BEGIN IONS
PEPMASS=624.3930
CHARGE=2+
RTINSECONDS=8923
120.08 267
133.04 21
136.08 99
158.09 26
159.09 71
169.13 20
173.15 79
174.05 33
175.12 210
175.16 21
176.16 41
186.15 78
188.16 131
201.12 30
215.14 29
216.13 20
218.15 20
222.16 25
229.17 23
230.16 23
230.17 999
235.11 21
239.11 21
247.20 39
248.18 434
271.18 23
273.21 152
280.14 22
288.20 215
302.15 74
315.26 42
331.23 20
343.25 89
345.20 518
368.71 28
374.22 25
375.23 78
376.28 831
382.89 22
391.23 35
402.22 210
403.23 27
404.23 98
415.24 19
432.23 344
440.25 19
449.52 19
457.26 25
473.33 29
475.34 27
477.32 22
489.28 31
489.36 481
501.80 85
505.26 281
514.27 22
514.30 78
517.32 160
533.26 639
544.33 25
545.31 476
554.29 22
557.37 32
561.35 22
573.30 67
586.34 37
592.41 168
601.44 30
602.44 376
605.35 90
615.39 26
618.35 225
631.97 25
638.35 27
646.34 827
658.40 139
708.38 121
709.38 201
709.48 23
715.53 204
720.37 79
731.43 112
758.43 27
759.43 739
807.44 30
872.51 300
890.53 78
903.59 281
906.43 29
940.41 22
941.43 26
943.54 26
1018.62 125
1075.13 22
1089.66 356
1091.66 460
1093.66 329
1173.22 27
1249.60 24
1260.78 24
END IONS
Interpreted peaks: y1 (376.28), y2 (489.36), y3 (602.44), y4 (715.53), y6 (903.59), b1 (345.20), b2 (402.22), b3 (533.26), b4 (646.34), b5 (759.43), b6 (872.51), a2 (374.22), a3 (505.26), a4 (618.35), a5 (731.43), p-H2O(2+) (615.39), internal-GML (302.15), internal-GMLL (415.24), cleaved tag (230.17)
Assignment: (tmt)-DGMLLLK(tmt) (high)
Modified residues: a TMT 6/10/11-plex tag on the N-terminus and a TMT 6/10/11-plex tag on K7; Elemental formula: C51[13C]8H104N10[15N]2O14S; Calculated mass: 1246.7725 Da; Mass error: -0.8 ppm; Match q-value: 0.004; Source protein: Liver carboxylesterase 1 (CES1, P23141); Observed mass: 1246.771 Da; Specificity: one end was not made by the enzyme

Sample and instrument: Source species: Homo sapiens. The sample: material: lung tissue; clinical group: never-smoker lung adenocarcinoma without EGFR or ALK alteration; extract: tryptic peptides, high-pH reversed-phase fraction, global proteome; fraction: 10. Digestion: trypsin. Measured on Q Exactive (HCD).